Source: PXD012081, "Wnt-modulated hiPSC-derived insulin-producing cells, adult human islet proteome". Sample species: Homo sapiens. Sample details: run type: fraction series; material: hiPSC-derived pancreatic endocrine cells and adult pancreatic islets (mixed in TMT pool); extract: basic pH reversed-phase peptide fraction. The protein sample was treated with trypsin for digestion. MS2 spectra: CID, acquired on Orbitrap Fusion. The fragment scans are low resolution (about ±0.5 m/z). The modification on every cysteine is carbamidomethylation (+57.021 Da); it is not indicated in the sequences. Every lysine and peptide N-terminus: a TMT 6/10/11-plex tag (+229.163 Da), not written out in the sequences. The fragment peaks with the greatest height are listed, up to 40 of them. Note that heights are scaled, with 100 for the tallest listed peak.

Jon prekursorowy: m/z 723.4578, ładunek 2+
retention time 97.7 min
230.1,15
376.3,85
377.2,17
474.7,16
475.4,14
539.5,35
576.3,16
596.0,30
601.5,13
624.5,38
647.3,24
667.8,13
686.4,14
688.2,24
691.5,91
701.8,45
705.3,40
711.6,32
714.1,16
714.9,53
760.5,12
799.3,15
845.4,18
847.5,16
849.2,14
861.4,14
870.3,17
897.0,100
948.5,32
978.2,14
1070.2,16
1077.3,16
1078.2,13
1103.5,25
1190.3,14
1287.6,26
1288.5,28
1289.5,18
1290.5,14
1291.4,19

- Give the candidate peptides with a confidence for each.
  LNQTIASLK
Match probability: 99%

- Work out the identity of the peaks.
  376.3 → y1+
1103.5 → y8+
647.3 → y4+
870.3 → b6+
377.2 → y1+ isotope
576.3 → y3+
799.3 → b5+
686.4 → b4+
861.4 → y6+
760.5 → y5+

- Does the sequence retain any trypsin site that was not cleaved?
  No missed sites.